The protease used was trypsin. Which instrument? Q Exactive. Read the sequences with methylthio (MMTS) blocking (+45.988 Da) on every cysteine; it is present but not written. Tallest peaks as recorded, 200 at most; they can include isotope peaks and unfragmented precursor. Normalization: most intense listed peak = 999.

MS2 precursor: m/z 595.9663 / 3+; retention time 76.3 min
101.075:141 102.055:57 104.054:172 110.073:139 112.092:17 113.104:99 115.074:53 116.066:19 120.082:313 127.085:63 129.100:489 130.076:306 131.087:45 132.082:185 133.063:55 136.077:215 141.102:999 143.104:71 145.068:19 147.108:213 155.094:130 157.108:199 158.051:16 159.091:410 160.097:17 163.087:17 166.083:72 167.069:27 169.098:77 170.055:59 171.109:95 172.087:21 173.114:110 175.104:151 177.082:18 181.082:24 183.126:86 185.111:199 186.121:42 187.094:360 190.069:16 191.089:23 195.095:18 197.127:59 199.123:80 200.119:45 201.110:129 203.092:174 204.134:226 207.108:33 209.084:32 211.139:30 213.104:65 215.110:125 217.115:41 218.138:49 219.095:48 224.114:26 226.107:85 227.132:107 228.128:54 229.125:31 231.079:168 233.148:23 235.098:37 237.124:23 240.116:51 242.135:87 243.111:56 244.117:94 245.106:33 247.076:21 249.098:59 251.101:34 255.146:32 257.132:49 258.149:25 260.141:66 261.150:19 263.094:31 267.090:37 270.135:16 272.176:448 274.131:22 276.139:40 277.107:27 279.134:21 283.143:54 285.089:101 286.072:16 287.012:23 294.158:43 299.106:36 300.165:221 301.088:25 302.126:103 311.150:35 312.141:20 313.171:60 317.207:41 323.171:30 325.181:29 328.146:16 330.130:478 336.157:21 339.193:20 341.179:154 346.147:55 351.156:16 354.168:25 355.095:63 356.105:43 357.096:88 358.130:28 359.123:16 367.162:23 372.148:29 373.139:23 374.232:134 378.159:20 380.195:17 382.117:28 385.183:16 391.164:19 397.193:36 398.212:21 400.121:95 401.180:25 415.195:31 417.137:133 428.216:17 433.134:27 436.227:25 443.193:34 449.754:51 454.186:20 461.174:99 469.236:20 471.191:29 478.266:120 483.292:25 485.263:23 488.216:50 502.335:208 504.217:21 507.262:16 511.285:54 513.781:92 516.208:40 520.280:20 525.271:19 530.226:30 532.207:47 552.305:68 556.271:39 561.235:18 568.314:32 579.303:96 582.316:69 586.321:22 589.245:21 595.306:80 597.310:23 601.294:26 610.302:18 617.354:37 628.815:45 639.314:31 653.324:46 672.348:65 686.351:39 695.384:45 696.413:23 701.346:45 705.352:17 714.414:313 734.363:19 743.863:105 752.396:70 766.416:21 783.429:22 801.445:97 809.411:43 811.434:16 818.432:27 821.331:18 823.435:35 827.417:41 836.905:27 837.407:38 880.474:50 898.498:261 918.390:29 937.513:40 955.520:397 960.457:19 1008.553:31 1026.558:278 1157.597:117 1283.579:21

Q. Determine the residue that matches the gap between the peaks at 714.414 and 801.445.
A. The interval measures 87.031 and matches serine (S), residue mass 87.032.

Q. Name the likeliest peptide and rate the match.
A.
1. LWDDVMAGPSPDKGLGK (99%)

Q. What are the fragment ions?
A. 330.130 [int DDV], 272.176 [a2], 159.091 [imm W], 955.520 [y10], 714.414 [y7], 1026.558 [y11], 898.498 [y9], 204.134 [y2], 502.335 [y5], 104.054 [imm M], 417.137 [int WDD], 478.266 [y10++], 1157.597 [y12], 743.863 [y15++], 801.445 [y8], 579.303 [y12++], 513.781 [y11++], 511.285 [int PDKGL], 449.754 [y9++], 937.513 [y10-H2O], 516.208 [int WDDV], 686.351 [y14++], 837.407 [y16++ isotope], 415.195 [b3], 1008.553 [y11-H2O], 530.226 [b4], 836.905 [y16++], 783.429 [y8-H2O], 428.216 [int SPDK], 160.097 [imm W isotope]

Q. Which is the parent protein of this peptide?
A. Uncharacterized protein (KY290_014536, A0ABQ7VQK2), residues 7 to 23.

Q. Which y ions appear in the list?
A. y2, y5, y7, y8, y9, y10, y11, y12, y14, y15 and y16.

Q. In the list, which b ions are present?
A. b3 and b4.